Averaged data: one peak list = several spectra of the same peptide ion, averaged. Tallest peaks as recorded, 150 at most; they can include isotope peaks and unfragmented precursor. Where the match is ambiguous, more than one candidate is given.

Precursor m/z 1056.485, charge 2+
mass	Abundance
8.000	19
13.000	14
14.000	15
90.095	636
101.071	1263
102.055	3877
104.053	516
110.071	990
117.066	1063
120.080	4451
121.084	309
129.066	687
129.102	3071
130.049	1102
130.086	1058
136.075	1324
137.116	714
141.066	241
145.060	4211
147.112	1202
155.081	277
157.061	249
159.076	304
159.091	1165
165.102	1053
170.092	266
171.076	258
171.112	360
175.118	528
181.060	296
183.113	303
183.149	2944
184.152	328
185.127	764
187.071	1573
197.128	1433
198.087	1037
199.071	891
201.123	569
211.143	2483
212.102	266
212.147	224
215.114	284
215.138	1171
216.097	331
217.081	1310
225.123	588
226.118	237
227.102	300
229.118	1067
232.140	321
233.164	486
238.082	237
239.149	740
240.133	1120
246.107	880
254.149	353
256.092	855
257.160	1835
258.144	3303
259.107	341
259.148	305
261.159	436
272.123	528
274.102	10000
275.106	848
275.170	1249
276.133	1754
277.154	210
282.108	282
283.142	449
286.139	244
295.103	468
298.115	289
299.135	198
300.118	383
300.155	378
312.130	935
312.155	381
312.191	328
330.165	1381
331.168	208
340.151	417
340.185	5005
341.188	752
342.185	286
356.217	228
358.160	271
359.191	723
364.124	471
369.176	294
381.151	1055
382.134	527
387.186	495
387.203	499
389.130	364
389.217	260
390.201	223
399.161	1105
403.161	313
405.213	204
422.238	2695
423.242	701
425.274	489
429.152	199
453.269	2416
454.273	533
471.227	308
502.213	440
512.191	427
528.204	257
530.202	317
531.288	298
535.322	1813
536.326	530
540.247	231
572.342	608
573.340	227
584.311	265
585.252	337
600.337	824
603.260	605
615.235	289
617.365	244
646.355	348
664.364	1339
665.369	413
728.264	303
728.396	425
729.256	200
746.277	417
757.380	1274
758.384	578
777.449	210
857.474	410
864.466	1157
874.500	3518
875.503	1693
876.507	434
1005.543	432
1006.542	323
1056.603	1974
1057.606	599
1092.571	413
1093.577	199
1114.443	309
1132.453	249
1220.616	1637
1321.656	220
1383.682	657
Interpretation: SGEIDM[Oxidation]T[Acetyl]NNSMPIELFQK
Conf.: 0.99
Also possible: none
Modifications: oxidation on M6 and acetylation on T7 | Formula: C89H142N22O33S2 | Calculated mass: 2110.9551 Da | Explained intensity: 54% | Protein match: Periplasmic oligopeptide-binding protein OppA (oppA, P23843) | Protein's organism: Escherichia coli
Ion assignments: 101.071 = immonium Q; 102.055 = immonium E; 104.053 = immonium M; 117.066 = a2; 120.080 = immonium F; 121.084 = immonium F isotope; 129.102 = y1-H2O; 130.086 = y1-NH3; 145.060 = b2; 147.112 = y1; 246.107 = a3; 256.092 = b3-H2O; 257.160 = y2-H2O; 258.144 = y2-NH3; 259.148 = y2-NH3 isotope; 274.102 = b3; 275.106 = b3 isotope; 275.170 = y2; 300.155 = internal GEI; 340.151 = internal EID-H2O; 340.185 = internal PIE; 341.188 = internal PIE isotope; 342.185 = internal MPI; 356.217 = internal IEL; 358.160 = internal EID; 359.191 = a4; 369.176 = b4-H2O; 387.186 = b4; 389.217 = internal LFQ; 390.201 = internal ELF; 405.213 = y3-NH3; 422.238 = y3; 423.242 = y3 isotope; 453.269 = internal PIEL; 454.273 = internal PIEL isotope; 471.227 = internal MPIE; 502.213 = b5; 535.322 = y4; 536.326 = y4 isotope; 585.252 = b6-CH4SO; 600.337 = internal PIELF; 646.355 = y5-H2O; 664.364 = y5; 665.369 = y5 isotope; 728.396 = internal PIELFQ; 777.449 = y6; 857.474 = y7-NH3; 874.500 = y7; 875.503 = y7 isotope; 876.507 = y7 2nd isotope; 1005.543 = y8; 1006.542 = y8 isotope; 1092.571 = y9; 1093.577 = y9 isotope

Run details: Biological source: Escherichia coli. Frag. method: HCD.